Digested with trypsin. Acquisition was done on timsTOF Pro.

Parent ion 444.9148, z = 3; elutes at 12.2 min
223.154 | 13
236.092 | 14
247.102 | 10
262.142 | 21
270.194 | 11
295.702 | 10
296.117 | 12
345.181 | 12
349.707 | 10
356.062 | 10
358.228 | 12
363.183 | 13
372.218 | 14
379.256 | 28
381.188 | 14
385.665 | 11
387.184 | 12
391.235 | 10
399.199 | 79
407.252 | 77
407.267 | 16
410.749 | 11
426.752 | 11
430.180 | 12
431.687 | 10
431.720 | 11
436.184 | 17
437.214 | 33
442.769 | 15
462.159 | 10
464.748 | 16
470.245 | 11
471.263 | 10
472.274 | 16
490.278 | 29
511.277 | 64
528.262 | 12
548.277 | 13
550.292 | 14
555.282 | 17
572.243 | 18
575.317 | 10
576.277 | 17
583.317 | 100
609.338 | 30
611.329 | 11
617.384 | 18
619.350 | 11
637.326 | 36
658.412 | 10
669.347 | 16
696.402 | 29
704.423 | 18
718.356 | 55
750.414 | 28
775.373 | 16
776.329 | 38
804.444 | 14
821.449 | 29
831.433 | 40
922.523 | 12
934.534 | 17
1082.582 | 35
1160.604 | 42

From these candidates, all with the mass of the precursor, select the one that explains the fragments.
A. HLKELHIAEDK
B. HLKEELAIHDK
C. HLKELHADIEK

Choose B, HLKEELAIHDK. Number of matched b and y ions: 2 for A, 9 for B and 1 for C.

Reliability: very high, 99%
Peak assignments: 223.154 a2, 262.142 y2, 381.188 y3-H2O, 387.184 int KEE, 399.199 y3, 437.214 int AIHD, 490.278 b4-H2O, 583.317 y5, 609.338 a5, 637.326 b5, 696.402 y6, 750.414 b6, 821.449 b7, 934.534 b8, 1082.582 y9